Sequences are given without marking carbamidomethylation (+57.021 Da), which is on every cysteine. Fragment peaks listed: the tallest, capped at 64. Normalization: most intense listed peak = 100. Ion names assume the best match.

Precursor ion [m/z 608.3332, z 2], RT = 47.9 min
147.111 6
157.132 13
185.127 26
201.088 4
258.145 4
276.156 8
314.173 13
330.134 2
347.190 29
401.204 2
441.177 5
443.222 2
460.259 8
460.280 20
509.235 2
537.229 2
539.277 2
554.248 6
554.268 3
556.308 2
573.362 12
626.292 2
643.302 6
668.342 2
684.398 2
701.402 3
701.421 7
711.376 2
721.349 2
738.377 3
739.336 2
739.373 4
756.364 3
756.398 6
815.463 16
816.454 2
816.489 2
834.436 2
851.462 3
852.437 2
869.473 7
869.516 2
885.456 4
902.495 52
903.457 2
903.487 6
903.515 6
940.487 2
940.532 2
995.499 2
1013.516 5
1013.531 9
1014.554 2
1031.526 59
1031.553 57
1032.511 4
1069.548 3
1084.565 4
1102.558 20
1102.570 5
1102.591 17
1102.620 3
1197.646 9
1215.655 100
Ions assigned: 147.111 (y1), 157.132 (a2), 185.127 (b2), 201.088 (internal AE), 258.145 (y2-H2O), 276.156 (y2), 314.173 (b3), 347.190 (y3), 401.204 (b4), 443.222 (internal SNQL), 460.280 (y4), 573.362 (y5), 643.302 (b6), 684.398 (y6-NH3), 701.421 (y6), 738.377 (b7-H2O), 739.373 (b7-NH3), 756.398 (b7), 815.463 (y7), 851.462 (b8-H2O), 852.437 (b8-NH3), 869.473 (b8), 885.456 (y8-NH3), 902.495 (y8), 1013.531 (y9-H2O), 1031.526 (y9), 1069.548 (b10), 1084.565 (y10-H2O), 1102.570 (y10), 1215.655 (precursor)
Candidate: LAESNQLLAEK
Confidence in the match: confident
Modifications: none; Formula: C52H90N14O19; Mass error: +1.0 ppm; Matched intensity: 69%; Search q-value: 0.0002; Organism: Fasciola hepatica; Measured neutral mass: 1214.652 Da

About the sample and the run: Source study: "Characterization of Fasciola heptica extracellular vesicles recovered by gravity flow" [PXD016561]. The sample analysed here came from Fasciola hepatica. The peptides come from proteins digested with trypsin.